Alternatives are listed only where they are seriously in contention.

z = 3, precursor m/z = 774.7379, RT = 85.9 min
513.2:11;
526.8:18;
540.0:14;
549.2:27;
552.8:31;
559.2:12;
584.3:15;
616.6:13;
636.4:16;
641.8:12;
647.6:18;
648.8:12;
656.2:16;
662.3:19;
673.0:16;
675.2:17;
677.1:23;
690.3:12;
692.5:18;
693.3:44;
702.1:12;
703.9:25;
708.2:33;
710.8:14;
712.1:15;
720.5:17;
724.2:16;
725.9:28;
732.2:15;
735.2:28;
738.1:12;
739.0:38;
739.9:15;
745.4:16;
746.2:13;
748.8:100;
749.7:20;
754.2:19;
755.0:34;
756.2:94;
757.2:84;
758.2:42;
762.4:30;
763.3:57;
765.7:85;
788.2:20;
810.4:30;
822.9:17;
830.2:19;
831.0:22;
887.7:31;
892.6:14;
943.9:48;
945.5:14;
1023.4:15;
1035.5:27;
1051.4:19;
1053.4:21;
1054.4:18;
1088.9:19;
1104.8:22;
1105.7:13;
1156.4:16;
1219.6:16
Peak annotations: y5+ = 549.2 | y6+ +I = 662.3 | y9+ +DYL = 1053.4 | y20++ = 1104.8 | b13++ = 693.3 | b15++ +YL = 831.0 | b16++ +I = 887.7 | b14-H2O++ = 765.7
First choice: NPNPVPIPLVDIDYLIDSDGR
Certainty: fairly confident, 90%
Other possibilities: none found
Mods: none
Chemical formula: C104H164N26O34
Error: +0.7 ppm
Intensity explained: 17%
Cleavages seen: 5 of 20
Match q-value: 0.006
Measured neutral mass: 2321.192 Da

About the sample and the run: Enzyme used for proteolysis: trypsin. Frag. method: CID. Low-resolution MS/MS; allow 0.5 m/z on fragment masses.